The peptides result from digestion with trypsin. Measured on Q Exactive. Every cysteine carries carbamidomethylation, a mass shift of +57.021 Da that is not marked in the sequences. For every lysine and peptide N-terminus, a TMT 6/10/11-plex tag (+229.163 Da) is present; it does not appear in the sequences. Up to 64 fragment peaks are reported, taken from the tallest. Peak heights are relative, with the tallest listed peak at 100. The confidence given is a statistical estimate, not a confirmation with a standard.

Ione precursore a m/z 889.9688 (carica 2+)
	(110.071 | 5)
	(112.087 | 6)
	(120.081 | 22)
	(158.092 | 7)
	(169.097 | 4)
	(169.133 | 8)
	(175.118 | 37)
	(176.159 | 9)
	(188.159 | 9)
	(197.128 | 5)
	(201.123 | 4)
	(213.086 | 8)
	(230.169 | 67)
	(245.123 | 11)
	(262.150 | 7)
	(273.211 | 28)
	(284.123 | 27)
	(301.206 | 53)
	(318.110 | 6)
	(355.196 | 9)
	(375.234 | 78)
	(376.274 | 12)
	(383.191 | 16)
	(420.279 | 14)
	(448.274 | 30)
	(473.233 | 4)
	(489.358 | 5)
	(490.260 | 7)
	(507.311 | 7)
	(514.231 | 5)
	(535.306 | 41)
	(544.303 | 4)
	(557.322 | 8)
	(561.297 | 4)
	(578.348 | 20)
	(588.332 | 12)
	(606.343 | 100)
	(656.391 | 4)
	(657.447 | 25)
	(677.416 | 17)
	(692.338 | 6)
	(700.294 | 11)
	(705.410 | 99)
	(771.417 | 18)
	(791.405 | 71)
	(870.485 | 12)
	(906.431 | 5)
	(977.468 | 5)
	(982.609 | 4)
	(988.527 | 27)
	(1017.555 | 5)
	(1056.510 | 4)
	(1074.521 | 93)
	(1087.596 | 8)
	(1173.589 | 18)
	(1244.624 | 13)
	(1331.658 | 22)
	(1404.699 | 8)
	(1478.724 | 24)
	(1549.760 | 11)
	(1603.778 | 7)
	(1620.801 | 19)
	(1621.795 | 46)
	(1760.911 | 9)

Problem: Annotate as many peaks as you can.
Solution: {"imm R-NH3": 112.087, "imm F": 120.081, "y1-NH3": 158.092, "int(PA)": 169.097, "int(VP-CO)": 169.133, "y1": 175.118, "int(VP)": 197.128, "int(LS)": 201.123, "intact tag": 230.169, "y2-NH3": 245.123, "y2": 262.150, "a1": 273.211, "int(PAD)": 284.123, "b1": 301.206, "int(MAD)": 318.110, "int(SAVP)": 355.196, "y3": 375.234, "int(VPAD)": 383.191, "a2": 420.279, "b2": 448.274, "y4-NH3": 473.233, "y4": 490.260, "a3": 507.311, "int(PADVM)": 514.231, "b3": 535.306, "y5": 561.297, "a4": 578.348, "b4-H2O": 588.332, "b4": 606.343, "a5": 677.416, "y6": 692.338, "b5": 705.410, "y7": 791.405, "y8": 906.431, "y9": 977.468, "b8": 988.527, "y10-H2O": 1056.510, "y10": 1074.521, "b9": 1087.596, "y11": 1173.589, "y12": 1244.624, "y13": 1331.658, "b12": 1404.699, "y14": 1478.724}

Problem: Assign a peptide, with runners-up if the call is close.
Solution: AFSAVPADVMADLSR 99%

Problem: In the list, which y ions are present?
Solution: y1, y2, y3, y4, y5, y6, y7, y8, y9, y10, y11, y12, y13 and y14.

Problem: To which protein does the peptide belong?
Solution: FAS1 domain-containing protein (NEMVEDRAFT_v1g238669, A7RJ38), residues 429 to 443.